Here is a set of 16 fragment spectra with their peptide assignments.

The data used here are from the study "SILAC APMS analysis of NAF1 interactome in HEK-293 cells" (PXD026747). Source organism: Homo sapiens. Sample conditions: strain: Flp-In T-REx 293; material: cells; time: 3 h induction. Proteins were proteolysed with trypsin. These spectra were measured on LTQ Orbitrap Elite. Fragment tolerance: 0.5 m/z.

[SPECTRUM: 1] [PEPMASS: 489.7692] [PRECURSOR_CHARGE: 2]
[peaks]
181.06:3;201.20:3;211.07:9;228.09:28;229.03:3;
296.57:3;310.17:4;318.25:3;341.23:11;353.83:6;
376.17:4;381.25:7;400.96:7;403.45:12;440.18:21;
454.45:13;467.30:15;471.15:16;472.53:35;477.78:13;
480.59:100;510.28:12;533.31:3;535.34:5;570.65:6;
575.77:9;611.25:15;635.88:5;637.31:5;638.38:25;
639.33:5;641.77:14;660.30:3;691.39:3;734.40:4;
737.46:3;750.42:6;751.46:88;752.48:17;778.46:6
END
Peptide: VQLQEAER(+6) (secure, 99%)
Elemental formula: C34[13C]6H69N13O15
Calculated monoisotopic mass: 977.5237 Da
Error: +0.1 ppm
Matched intensity: 61%
Bonds covered: 7 of 7
Organism: Homo sapiens
Fragment annotation:
y1+ +R(+6)	181.06
y2+ +E	310.17
y3+ +A	381.25
y4+ +E	510.28
y5+ +Q	638.38
y6+ +L	751.46
y7++ +Q	440.18
b2+ +VQ	228.09
b3+ +L	341.23
y6-NH3+	734.40
b2-NH3+	211.07
precursor-H2O++	480.59
y5+ iso1	639.33
y6+ iso1	752.48

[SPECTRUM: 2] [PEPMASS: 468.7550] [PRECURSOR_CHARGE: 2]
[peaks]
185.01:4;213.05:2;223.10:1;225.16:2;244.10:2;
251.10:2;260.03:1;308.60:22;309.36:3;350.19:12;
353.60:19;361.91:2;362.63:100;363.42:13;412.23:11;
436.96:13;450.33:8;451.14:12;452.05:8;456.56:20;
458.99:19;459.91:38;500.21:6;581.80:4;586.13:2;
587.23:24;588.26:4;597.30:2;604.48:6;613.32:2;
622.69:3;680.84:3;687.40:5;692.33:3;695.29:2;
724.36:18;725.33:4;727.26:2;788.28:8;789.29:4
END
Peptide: IVHSSMTR(+6) (secure, 98%)
Elemental formula: C32[13C]6H67N13O12S
Calculated monoisotopic mass: 935.4954 Da
Error: +0.0 ppm
Matched intensity: 58%
Bonds covered: 4 of 7
Organism: Homo sapiens
Fragment annotation:
y4+	500.21
y5+ +S	587.23
y6+ +H	724.36
y6++	362.63
y7++ +V	412.23
b2+ +IV	213.05
b3+ +H	350.19
y6-H2O++	353.60
a2+	185.01
precursor-H2O++	459.91
y5+ iso1	588.26
y6+ iso1	725.33

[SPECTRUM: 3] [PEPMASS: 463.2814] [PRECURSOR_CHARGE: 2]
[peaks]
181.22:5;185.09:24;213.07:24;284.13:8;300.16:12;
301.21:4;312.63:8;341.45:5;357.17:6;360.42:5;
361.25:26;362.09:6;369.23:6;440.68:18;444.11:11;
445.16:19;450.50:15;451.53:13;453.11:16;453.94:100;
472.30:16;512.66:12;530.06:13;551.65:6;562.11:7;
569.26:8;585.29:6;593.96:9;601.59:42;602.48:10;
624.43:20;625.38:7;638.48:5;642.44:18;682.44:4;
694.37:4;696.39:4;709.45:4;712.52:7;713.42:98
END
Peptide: VIAGLYQR(+6) (secure, 99%)
Elemental formula: C36[13C]6H70N12O11
Calculated monoisotopic mass: 924.5488 Da
Error: -0.6 ppm
Matched intensity: 49%
Bonds covered: 5 of 7
Organism: Homo sapiens
Fragment annotation:
y1+ +R(+6)	181.22
y3+ +YQ	472.30
y4+ +L	585.29
y5+ +G	642.44
y6+ +A	713.42
y6++	357.17
b2+ +VI	213.07
b3+ +A	284.13
y6-NH3+	696.39
a2+	185.09
precursor-H2O++	453.94

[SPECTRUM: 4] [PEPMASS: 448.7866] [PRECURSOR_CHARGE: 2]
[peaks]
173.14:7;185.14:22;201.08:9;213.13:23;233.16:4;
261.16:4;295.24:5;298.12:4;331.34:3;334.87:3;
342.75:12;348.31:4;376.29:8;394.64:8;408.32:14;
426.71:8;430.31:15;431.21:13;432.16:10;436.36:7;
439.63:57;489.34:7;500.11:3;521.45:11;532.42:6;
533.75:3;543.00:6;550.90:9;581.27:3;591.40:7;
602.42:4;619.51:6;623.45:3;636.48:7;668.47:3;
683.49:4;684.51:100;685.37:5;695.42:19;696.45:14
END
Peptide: LVYILNR(+6) (probable, 95%)
Elemental formula: C36[13C]6H71N11O10
Calculated monoisotopic mass: 895.5587 Da
Error: -0.0 ppm
Matched intensity: 59%
Bonds covered: 4 of 6
Organism: Homo sapiens
Fragment annotation:
y2+ +NR(+6)	295.24
y3+ +L	408.32
y4+ +I	521.45
y5+ +Y	684.51
y5++	342.75
b2+ +LV	213.13
b3+ +Y	376.29
b4+ +I	489.34
b5+ +L	602.42
a2+	185.14
a3+	348.31
precursor-H2O++	439.63
y5+ iso1	685.37

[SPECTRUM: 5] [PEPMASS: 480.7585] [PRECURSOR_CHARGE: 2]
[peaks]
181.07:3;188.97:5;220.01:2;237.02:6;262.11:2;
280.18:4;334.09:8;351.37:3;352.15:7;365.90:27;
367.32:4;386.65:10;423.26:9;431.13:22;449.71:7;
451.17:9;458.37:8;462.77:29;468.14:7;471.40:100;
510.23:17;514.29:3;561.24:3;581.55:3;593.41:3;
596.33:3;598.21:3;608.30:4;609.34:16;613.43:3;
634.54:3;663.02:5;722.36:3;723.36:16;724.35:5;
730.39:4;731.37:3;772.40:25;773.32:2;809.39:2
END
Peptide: STYVTEVR(+6) (secure, 99%)
Elemental formula: C35[13C]6H67N11O15
Calculated monoisotopic mass: 959.5019 Da
Error: +0.5 ppm
Matched intensity: 52%
Bonds covered: 5 of 7
Organism: Homo sapiens
Fragment annotation:
y1+ +R(+6)	181.07
y2+ +V	280.18
y4+ +TE	510.23
y5+ +V	609.34
y6+ +Y	772.40
y6++	386.65
b2+ +ST	188.97
b3+ +Y	352.15
b4+ +V	451.17
y2-H2O+	262.11
b3-H2O+	334.09
precursor-H2O++	471.40
y6+ iso1	773.32

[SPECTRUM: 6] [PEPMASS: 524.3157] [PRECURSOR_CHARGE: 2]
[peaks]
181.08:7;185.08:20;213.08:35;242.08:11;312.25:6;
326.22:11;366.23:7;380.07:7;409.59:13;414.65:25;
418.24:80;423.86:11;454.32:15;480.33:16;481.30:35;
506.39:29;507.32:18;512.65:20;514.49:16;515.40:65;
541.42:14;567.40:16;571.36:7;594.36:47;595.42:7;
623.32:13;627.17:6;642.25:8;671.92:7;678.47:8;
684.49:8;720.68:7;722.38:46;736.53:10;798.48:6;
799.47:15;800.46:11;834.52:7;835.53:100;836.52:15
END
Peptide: IVLQIDNAR(+6) (secure, 99%)
Elemental formula: C39[13C]6H80N14O14
Calculated monoisotopic mass: 1046.6180 Da
Error: -1.1 ppm
Matched intensity: 63%
Bonds covered: 6 of 8
Fragment annotation:
y1+ +R(+6)	181.08
y3+ +NA	366.23
y4+ +D	481.30
y5+ +I	594.36
y6+ +Q	722.38
y7+ +L	835.53
y7++	418.24
b2+ +IV	213.08
b3+ +L	326.22
b4+ +Q	454.32
b5+ +I	567.40
a2+	185.08
precursor-H2O++	515.40
y5+ iso1	595.42
y7+ iso1	836.52

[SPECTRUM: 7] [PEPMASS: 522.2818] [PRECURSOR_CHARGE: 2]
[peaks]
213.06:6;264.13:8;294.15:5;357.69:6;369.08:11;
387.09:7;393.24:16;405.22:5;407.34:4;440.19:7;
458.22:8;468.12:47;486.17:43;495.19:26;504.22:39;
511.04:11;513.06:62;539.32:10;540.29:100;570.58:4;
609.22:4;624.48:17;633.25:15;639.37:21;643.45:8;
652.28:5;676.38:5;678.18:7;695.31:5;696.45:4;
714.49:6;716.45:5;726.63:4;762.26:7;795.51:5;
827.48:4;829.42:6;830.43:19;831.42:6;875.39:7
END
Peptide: ESSTVFELK(+4) (secure, 99%)
Elemental formula: C46H70[2H]4N10O17
Calculated monoisotopic mass: 1042.5484 Da
Error: +0.6 ppm
Matched intensity: 58%
Bonds covered: 6 of 8
Organism: Homo sapiens
Fragment annotation:
y2+ +LK(+4)	264.13
y3+ +E	393.24
y4+ +F	540.29
y5+ +V	639.37
y7+ +ST	827.48
y8++ +S	458.22
b4+	405.22
b5+ +V	504.22
b4-H2O+	387.09
b5-H2O+	486.17
b6-H2O+	633.25
b7-H2O+	762.26
b8-H2O+	875.39
precursor-H2O++	513.06

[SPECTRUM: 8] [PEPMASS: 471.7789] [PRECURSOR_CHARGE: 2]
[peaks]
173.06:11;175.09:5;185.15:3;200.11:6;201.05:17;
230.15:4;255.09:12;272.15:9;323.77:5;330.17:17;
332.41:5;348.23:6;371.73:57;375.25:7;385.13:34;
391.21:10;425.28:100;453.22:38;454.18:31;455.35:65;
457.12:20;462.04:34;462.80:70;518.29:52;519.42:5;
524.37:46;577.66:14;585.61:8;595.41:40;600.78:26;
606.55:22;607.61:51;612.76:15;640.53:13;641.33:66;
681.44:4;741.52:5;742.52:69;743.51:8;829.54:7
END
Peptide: LSFAVPFR(+6) (secure, 99%)
Elemental formula: C40[13C]6H69N11O10
Calculated monoisotopic mass: 941.5430 Da
Error: +0.2 ppm
Matched intensity: 51%
Bonds covered: 5 of 7
Organism: Homo sapiens
Fragment annotation:
y3+ +PFR(+6)	425.28
y4+ +V	524.37
y5+ +A	595.41
y6+ +F	742.52
y6++	371.73
y7+ +S	829.54
b2+ +LS	201.05
b3+ +F	348.23
b5+ +AV	518.29
b3-H2O+	330.17
a2+	173.06
a4+	391.21
precursor-H2O++	462.80
b5+ iso1	519.42
y6+ iso1	743.51

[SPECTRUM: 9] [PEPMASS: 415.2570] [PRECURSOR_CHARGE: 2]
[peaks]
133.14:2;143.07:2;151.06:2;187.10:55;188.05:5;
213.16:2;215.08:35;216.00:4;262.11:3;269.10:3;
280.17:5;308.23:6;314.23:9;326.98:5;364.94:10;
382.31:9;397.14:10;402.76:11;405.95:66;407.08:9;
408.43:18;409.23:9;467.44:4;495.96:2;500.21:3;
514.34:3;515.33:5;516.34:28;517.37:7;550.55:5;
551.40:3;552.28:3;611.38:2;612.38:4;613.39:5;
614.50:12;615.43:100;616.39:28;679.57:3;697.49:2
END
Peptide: TLVVHEK(+4) (secure, 98%)
Elemental formula: C37H60[2H]4N10O11
Calculated monoisotopic mass: 828.5007 Da
Error: -1.5 ppm
Matched intensity: 71%
Bonds covered: 5 of 6
Organism: Homo sapiens
Fragment annotation:
y1+ +K(+4)	151.06
y2+ +E	280.17
y4+ +VH	516.34
y5+ +V	615.43
y5++	308.23
y6++ +L	364.94
b2+ +TL	215.08
b3+ +V	314.23
y1-H2O+	133.14
y2-H2O+	262.11
a2+	187.10
precursor-H2O++	405.95
y4+ iso1	517.37
y5+ iso1	616.39

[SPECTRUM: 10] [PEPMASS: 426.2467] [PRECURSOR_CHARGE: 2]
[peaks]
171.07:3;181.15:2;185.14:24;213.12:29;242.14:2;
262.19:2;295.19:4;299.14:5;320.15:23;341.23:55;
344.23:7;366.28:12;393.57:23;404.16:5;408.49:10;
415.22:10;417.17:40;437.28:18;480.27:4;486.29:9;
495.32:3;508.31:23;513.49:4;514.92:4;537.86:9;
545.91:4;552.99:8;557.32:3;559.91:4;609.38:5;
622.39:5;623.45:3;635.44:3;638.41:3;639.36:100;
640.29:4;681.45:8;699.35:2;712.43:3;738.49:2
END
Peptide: LVMAAANR(+6) (secure, 99%)
Elemental formula: C29[13C]6H64N12O10S
Calculated monoisotopic mass: 850.4790 Da
Error: -0.2 ppm
Matched intensity: 64%
Bonds covered: 7 of 7
Organism: Homo sapiens
Fragment annotation:
y1+ +R(+6)	181.15
y2+ +N	295.19
y3+ +A	366.28
y4+ +A	437.28
y5+ +A	508.31
y6+ +M	639.36
y6++	320.15
y7+ +V	738.49
b2+ +LV	213.12
b3+ +M	344.23
b4+ +A	415.22
b5+ +A	486.29
b6+ +A	557.32
y6-NH3+	622.39
a2+	185.14
precursor-H2O++	417.17
y6+ iso1	640.29

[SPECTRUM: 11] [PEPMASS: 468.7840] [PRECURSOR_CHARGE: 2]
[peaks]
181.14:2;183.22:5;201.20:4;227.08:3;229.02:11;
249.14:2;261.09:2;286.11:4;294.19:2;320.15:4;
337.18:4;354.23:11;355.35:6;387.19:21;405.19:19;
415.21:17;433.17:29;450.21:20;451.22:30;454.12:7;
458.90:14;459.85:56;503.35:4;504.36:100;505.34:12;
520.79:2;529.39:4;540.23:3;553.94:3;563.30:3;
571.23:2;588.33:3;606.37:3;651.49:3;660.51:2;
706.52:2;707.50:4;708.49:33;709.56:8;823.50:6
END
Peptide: LDGFPLLR(+6) (secure, 99%)
Elemental formula: C38[13C]6H71N11O11
Calculated monoisotopic mass: 935.5536 Da
Error: -0.1 ppm
Matched intensity: 65%
Bonds covered: 6 of 7
Organism: Homo sapiens
Fragment annotation:
y1+ +R(+6)	181.14
y2+ +L	294.19
y4+ +PL	504.36
y5+ +F	651.49
y6+ +G	708.49
y7+ +D	823.50
b2+ +LD	229.02
b3+ +G	286.11
b4+ +F	433.17
b4-H2O+	415.21
a2+	201.20
a4+	405.19
precursor-H2O++	459.85
y4+ iso1	505.34
y6+ iso1	709.56

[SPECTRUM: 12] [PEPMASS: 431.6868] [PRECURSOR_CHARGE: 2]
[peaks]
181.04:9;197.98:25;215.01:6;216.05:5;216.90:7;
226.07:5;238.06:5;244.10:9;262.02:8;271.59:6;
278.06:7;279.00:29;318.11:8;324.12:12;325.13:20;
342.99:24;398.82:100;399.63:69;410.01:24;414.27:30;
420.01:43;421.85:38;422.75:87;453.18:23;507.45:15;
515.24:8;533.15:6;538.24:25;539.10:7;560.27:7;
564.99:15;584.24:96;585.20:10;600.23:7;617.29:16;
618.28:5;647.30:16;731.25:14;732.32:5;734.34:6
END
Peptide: MM(ox)MQSGR(+6) (probable, 85%); alternatively M(ox)MMQSGR(+6) (outside chance, 15%)
Elemental formula: C25[13C]6H57N11O11S3
Calculated monoisotopic mass: 861.3602 Da
Error: -1.4 ppm
Matched intensity: 42%
Bonds covered: 6 of 6
Fragment annotation under the best match:
y1+ +R(+6)	181.04
y2+ +G	238.06
y3+ +S	325.13
y4+ +Q	453.18
y5+ +M	584.24
y6+ +M(ox)	731.25
b2+ +MM(ox)	279.00
b3+ +M	410.01
b4+ +Q	538.24
b2-NH3+	262.02
precursor-H2O++	422.75
b4+ iso1	539.10
y5+ iso1	585.20
y6+ iso1	732.32

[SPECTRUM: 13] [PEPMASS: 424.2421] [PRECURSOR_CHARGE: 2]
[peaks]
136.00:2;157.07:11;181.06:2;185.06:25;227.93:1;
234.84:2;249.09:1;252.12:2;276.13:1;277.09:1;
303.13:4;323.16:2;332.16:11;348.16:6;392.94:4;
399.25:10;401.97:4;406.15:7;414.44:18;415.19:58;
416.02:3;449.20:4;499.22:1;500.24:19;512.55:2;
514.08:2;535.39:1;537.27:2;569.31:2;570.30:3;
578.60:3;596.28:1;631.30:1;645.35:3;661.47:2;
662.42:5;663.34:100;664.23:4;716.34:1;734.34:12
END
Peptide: IAYTFAR(+6) (secure, 99%)
Elemental formula: C34[13C]6H60N10O10
Calculated monoisotopic mass: 846.4695 Da
Error: +0.2 ppm
Matched intensity: 79%
Bonds covered: 6 of 6
Organism: Homo sapiens
Fragment annotation:
y1+ +R(+6)	181.06
y2+ +A	252.12
y3+ +F	399.25
y4+ +T	500.24
y5+ +Y	663.34
y5++	332.16
y6+ +A	734.34
b2+ +IA	185.06
b3+ +Y	348.16
b4+ +T	449.20
b5+ +F	596.28
y5-H2O+	645.35
y5-H2O++	323.16
a2+	157.07
precursor-H2O++	415.19
immonium Y	136.00
y5+ iso1	664.23

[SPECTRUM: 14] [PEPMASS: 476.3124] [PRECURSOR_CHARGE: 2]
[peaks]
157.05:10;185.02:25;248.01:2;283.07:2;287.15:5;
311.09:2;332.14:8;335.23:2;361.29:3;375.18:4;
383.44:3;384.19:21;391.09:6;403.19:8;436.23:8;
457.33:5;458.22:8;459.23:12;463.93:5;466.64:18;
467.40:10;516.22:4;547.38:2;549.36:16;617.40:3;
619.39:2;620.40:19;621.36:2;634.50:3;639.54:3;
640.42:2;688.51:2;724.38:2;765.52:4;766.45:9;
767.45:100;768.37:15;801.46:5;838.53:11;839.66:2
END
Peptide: IAFAITAIK(+4) (secure, 99%)
Elemental formula: C46H74[2H]4N10O11
Calculated monoisotopic mass: 950.6103 Da
Error: -0.0 ppm
Matched intensity: 70%
Bonds covered: 8 of 8
Organism: Homo sapiens
Fragment annotation:
y3+ +AIK(+4)	335.23
y4+ +T	436.23
y5+ +I	549.36
y6+ +A	620.40
y7+ +F	767.45
y7++	384.19
y8+ +A	838.53
b2+ +IA	185.02
b3+ +F	332.14
b4+ +A	403.19
b5+ +I	516.22
b6+ +T	617.40
b7+ +A	688.51
b8+ +I	801.46
a2+	157.05
y6+ iso1	621.36
y7+ iso1	768.37
y8+ iso1	839.66

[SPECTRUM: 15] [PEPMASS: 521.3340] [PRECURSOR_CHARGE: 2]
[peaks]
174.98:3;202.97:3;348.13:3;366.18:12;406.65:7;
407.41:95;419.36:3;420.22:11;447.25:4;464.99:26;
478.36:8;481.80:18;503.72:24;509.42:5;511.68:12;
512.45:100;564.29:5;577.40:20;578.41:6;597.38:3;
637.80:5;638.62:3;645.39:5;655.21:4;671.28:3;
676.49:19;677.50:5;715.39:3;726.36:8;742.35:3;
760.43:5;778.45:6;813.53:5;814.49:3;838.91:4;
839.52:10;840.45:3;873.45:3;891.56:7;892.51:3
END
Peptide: LDHVVTIIK(+4) (secure, 99%)
Elemental formula: C48H80[2H]4N12O13
Calculated monoisotopic mass: 1040.6532 Da
Error: +0.2 ppm
Matched intensity: 71%
Bonds covered: 7 of 8
Organism: Homo sapiens
Fragment annotation:
y4+	478.36
y5+ +V	577.40
y6+ +V	676.49
y7+ +H	813.53
y7++	407.41
y8++ +D	464.99
b3+ +LDH	366.18
b5+ +VV	564.29
b7+ +TI	778.45
b8+ +I	891.56
b3-H2O+	348.13
b4-H2O+	447.25
b7-H2O+	760.43
b8-H2O+	873.45
precursor-H2O++	512.45
y5+ iso1	578.41
y6+ iso1	677.50
y7+ iso1	814.49
b8+ iso1	892.51

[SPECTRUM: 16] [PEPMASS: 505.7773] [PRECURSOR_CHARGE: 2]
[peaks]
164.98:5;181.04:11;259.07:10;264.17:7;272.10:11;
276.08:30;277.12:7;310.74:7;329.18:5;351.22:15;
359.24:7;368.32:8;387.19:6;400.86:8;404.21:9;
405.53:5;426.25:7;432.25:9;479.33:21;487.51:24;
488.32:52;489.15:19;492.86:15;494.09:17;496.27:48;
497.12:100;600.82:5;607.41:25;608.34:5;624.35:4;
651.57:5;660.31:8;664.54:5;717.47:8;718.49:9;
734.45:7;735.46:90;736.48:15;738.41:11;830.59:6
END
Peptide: FQQQQGLR(+6) (secure, 99%)
Elemental formula: C37[13C]6H69N15O13
Calculated monoisotopic mass: 1009.5401 Da
Error: -0.0 ppm
Matched intensity: 58%
Bonds covered: 6 of 7
Organism: Homo sapiens
Fragment annotation:
y1+ +R(+6)	181.04
y3+ +GL	351.22
y4+ +Q	479.33
y5+ +Q	607.41
y6+ +Q	735.46
y6++	368.32
y7++ +Q	432.25
b2+ +FQ	276.08
b3+ +Q	404.21
b5+ +QQ	660.31
b7+ +GL	830.59
y6-NH3+	718.49
b2-NH3+	259.07
b3-NH3+	387.19
b6+ or y6-H2O+	717.47
precursor-H2O++	497.12
y5+ iso1	608.34
y6+ iso1	736.48